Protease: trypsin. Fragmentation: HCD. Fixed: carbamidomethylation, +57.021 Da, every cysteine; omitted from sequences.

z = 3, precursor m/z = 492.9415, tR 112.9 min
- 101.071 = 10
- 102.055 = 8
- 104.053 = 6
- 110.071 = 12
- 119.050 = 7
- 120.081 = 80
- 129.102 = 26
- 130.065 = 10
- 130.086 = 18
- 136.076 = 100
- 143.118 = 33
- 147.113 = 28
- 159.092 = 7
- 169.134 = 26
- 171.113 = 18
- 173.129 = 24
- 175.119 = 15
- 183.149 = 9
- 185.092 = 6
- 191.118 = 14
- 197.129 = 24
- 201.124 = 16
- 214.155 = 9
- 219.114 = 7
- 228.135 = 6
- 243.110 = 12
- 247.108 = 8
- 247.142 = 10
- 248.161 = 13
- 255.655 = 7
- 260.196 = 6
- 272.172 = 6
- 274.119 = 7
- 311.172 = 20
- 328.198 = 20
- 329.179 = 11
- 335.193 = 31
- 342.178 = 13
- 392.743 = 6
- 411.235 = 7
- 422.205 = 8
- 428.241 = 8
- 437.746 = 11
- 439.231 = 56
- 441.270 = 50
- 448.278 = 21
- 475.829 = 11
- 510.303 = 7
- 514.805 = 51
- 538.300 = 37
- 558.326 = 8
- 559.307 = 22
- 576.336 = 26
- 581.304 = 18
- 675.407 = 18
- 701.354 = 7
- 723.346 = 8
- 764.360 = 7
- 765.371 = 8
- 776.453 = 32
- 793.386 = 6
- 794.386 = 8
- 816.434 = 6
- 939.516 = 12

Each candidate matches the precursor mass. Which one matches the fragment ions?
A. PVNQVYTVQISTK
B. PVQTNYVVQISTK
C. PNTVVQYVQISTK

Answer: A (PVNQVYTVQISTK).

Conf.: 99%
Assignments: 101.071 imm(Q), 129.102 y1-H2O, 130.086 y1-NH3, 136.076 imm(Y), 147.113 y1, 169.134 a2, 173.129 internal TV-CO, 197.129 b2, 201.124 internal TV, 228.135 internal QV, 243.110 internal NQ, 248.161 y2, 311.172 b3, 335.193 y3, 342.178 internal VNQ, 411.235 a4, 422.205 b4-NH3, 439.231 b4, 448.278 y4, 510.303 a5, 538.300 b5, 558.326 y5-H2O, 559.307 y5-NH3, 576.336 y5, 675.407 y6, 776.453 y7, 939.516 y8